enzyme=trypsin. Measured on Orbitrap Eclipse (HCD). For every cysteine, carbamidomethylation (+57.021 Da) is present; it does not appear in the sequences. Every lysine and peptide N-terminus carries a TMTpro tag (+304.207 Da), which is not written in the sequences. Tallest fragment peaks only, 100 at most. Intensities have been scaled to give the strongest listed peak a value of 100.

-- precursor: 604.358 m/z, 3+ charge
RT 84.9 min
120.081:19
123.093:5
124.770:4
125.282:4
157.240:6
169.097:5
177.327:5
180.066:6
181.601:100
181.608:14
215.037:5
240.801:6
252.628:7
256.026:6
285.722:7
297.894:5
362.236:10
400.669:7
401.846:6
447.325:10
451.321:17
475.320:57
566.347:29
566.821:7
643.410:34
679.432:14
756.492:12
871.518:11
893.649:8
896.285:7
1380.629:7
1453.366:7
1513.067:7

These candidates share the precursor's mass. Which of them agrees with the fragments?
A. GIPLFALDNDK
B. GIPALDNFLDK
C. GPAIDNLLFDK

Choose B, GIPALDNFLDK.

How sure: 99%
Identified fragments:
  451.32 y1
  566.35 y2
  679.43 y3
  362.24 b1
  475.32 b2
  643.41 b4
  756.49 b5
  871.52 b6
  447.33 a2
  169.10 internal PA
  120.08 immonium F